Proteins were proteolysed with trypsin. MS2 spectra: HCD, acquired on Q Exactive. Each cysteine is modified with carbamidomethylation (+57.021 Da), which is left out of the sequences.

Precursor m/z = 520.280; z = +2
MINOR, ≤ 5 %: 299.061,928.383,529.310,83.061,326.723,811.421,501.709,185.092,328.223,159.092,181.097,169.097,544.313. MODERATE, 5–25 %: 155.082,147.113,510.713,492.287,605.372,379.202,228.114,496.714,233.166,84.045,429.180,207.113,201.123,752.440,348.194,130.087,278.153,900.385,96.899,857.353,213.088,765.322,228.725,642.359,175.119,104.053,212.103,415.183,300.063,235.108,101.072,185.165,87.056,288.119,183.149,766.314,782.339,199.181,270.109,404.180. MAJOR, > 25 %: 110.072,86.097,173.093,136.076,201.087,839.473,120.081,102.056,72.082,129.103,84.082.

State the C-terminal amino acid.
Residue: lysine (K).

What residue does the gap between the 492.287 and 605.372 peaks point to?
The residue mass of leucine or isoleucine (L/I) is 113.084, which matches the gap of 113.085.

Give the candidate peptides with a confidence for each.
AESFLLTMK
Certainty: 99%
Other contenders: none in contention

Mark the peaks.
147.113,y1
278.153,y2
379.202,y3
492.287,y4
605.372,y5
752.440,y6
839.473,y7
201.087,b2
288.119,b3
129.103,y1-18
130.087,y1-17
270.109,b3-18
173.093,a2
207.113,int(SF-28)
235.108,int(SF)
328.223,int(LLT)
348.194,int(SFL)
84.045,E-18 immonium
84.082,K-17 immonium
86.097,L/I immonium
102.056,E immonium
104.053,M immonium
120.081,F immonium